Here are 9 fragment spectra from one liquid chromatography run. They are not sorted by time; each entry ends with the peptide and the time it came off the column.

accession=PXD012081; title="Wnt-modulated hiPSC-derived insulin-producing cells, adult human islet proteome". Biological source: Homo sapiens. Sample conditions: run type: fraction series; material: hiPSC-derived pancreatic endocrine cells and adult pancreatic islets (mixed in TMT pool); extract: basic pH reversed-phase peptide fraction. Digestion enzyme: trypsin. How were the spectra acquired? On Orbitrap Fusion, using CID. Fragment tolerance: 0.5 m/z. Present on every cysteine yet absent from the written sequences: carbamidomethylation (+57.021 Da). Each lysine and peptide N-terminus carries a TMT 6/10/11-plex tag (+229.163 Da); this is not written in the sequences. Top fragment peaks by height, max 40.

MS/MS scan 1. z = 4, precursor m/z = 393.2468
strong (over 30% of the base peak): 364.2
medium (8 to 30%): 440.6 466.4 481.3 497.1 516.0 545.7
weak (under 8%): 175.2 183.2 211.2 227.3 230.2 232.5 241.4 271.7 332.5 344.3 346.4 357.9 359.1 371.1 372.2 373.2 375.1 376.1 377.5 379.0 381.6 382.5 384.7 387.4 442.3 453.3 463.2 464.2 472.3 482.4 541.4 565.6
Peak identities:
y5++ 440.6
y6++ 497.1
y7++ 545.7
y7+++ 364.2
b1 344.3
b2 481.3
b4++ 346.4
b2-NH3 464.2
a2 453.3
b2 iso1 482.4
Matches:
  NHPLYALKR - 99%
Eluted at 26.4 min

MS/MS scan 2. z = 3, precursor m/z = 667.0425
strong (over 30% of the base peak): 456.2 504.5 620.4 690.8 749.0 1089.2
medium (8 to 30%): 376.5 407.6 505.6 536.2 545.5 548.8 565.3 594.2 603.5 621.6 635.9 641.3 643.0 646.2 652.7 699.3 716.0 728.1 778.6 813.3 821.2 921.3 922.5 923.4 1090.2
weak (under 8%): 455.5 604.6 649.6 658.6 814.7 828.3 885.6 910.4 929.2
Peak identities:
y1 376.5
y2 504.5
y3 603.5
y6++ 456.2
y7++ 536.2
y10++ 690.8
b3 620.4
b5 814.7
b7++ 545.5
b10++ 699.3
y2 iso1 505.6
y3 iso1 604.6
b3 iso1 621.6
Matches:
  YQVPPDCPPLVQK - 99%
Eluted at 97.7 min

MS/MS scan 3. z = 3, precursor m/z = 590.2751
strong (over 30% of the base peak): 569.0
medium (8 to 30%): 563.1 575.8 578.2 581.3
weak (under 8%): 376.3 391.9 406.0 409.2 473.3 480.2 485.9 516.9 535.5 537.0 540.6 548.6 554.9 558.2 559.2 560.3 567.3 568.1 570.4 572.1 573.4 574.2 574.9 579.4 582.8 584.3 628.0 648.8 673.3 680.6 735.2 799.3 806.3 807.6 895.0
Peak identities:
y3 409.2
y6 799.3
y7++ 480.2
b3 560.3
b4 673.3
Matches:
  AVCIHCM[Oxidation]NEFSR - 99%
Eluted at 27.5 min

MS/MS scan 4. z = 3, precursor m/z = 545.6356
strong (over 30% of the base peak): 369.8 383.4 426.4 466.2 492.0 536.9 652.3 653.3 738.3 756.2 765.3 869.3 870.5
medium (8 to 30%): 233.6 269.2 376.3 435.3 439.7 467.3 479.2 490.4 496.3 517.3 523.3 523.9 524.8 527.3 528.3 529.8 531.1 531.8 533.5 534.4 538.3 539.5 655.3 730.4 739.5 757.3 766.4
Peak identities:
y4 466.2
y4++ 233.6
y5++ 269.2
y6 652.3
y7 765.3
y7++ 383.4
y8++ 439.7
y9++ 490.4
b3 655.3
b4 756.2
b5 869.3
b6++ 492.0
b11++ 730.4
b4-H2O 738.3
y4 iso1 467.3
y6 iso1 653.3
b4-H2O iso1 739.5
b4 iso1 757.3
y7 iso1 766.4
b5 iso1 870.5
Matches:
  YYVTIIDAPGHR picked at isotope +1 - 90%
  HEM[Oxidation]NLLEFK - 5%
Eluted at 75.0 min

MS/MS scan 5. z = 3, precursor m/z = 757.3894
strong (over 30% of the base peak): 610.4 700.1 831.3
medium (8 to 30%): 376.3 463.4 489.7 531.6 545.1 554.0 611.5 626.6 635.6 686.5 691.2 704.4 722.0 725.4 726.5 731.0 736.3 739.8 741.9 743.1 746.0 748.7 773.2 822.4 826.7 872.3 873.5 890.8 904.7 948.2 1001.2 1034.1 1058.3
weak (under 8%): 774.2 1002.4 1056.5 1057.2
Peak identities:
y1 376.3
y2 463.4
y3 610.4
y4 725.4
b7++ 554.0
b8++ 635.6
b9++ 700.1
b11++ 831.3
b12++ 904.7
b13++ 948.2
y3 iso1 611.5
y4 iso1 726.5
Matches:
  VRENNYTYEFDFSK - 99%
Eluted at 94.3 min

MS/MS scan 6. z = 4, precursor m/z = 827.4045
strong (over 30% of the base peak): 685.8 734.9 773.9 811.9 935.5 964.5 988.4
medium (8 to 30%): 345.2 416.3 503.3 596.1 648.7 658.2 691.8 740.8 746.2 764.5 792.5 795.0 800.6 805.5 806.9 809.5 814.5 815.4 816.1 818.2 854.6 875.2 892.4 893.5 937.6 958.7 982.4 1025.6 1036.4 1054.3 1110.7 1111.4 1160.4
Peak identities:
y4 416.3
y5 503.3
y7 746.2
y8 875.2
y9 988.4
y18+++ 800.6
b1 345.2
b11++ 893.5
b12+++ 658.2
b13+++ 691.8
b14++ 1110.7
b14+++ 740.8
b15++ 1160.4
b15+++ 773.9
b17+++ 854.6
b19+++ 935.5
b20+++ 964.5
Matches:
  DPHAEEFEDKEWTFVIENESPSGR - 99%
Eluted at 133.9 min

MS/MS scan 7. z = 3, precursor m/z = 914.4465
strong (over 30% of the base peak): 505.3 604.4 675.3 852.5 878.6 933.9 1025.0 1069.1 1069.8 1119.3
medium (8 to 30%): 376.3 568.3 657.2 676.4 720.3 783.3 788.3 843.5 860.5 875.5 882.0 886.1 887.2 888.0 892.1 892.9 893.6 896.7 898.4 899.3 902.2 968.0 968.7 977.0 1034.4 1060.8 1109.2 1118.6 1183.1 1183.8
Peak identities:
y1 376.3
y2 505.3
y3 604.4
y4 675.3
y5 788.3
y6 875.5
y14++ 968.0
b4 720.3
b12++ 852.5
b13++ 933.9
b15++ 1034.4
b16++ 1069.8
b17++ 1119.3
b18++ 1183.8
b12-H2O++ 843.5
b15-H2O++ 1025.0
y4 iso1 676.4
Matches:
  LDYVSM[Oxidation]M[Oxidation]CNEQAYSLAVEK - 99%
Eluted at 128.5 min

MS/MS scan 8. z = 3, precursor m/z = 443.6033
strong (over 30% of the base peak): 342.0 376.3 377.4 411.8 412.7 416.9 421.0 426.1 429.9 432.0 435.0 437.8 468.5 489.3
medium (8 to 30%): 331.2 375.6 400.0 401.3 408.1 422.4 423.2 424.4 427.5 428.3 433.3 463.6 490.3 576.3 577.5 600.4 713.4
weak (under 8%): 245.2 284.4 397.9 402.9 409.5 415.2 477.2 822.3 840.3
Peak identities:
y1 376.3
y2 489.3
y2++ 245.2
y3 576.3
b3++ 284.4
b4++ 342.0
b6 840.3
b6++ 421.0
b7++ 477.2
b6-H2O 822.3
b6-H2O++ 411.8
prec-H2O+++ 437.8
y2 iso1 490.3
Matches:
  HLSDASIK - 99%
Eluted at 25.0 min

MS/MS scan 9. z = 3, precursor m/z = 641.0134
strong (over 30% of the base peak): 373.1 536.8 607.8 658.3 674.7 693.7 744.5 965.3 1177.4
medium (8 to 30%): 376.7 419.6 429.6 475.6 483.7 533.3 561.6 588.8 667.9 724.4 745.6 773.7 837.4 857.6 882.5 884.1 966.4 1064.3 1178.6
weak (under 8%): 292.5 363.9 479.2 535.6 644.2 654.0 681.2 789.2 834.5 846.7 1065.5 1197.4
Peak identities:
y4 744.5
y4++ 373.1
y5 857.6
y5++ 429.6
y6++ 479.2
y9++ 681.2
y11++ 789.2
b5 837.4
b6 965.3
b7 1064.3
b9++ 658.3
b10++ 693.7
b11++ 773.7
b6 iso1 966.4
Matches:
  DSELYQVLHACK - 99%
Eluted at 98.6 min